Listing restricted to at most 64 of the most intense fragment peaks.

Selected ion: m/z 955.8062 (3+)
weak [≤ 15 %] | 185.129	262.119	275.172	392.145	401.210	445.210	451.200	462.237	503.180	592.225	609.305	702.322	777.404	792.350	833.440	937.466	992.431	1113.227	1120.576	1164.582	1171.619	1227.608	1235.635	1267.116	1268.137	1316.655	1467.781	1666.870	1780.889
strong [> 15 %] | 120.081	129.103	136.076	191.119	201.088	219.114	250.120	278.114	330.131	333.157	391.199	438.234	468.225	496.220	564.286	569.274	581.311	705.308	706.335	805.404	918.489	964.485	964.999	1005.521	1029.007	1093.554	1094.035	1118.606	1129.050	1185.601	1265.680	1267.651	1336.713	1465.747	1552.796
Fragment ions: y2 +QK (275.17) | y3 +Y (438.23) | y4 +M (569.27) | y5 +H (706.34) | y6 +V (805.40) | y7 +I (918.49) | y8 +S (1005.52) | y9 +I (1118.61) | y10 +F (1265.68) | y11 +A (1336.71) | y12 +E (1465.75) | y13 +S (1552.80) | y14++ +I (833.44) | y15 +D (1780.89) | y16++ +F (964.49) | y17++ +E (1029.01) | y19++ +AE (1129.05) | y20++ +I (1185.60) | y21++ +Y (1267.12) | b2 +AF (219.11) | b3 +N (333.16) | b4 +Y (496.22) | b5 +I (609.31) | y1-H2O (129.10) | a2 (191.12) | a4 (468.23) | a5 (581.31) | IA internal (185.13) | AE internal (201.09) | NY-CO internal (250.12) | FN internal (262.12) | NY internal (278.11) | AEE internal (330.13) | NYI internal (391.20) | EFD internal (392.15) | NYIA internal (462.24) | F immonium (120.08) | Y immonium (136.08)
Sequence: AFNYIAEEFDISEAFISIVHMYQK, 0.90
PTMs: none
Chemical formula: C134H193N29O39S
Calculated mass: 2864.3731 Da
Precursor mass error: +8.2 ppm
From protein: UDP-glucose:glycoprotein glucosyltransferase 2 (UGGT2, Q9NYU1)
Protein positions: 540-563
Organism: Homo sapiens

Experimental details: The sample was taken from Homo sapiens. Digested with trypsin. Frag. method: HCD.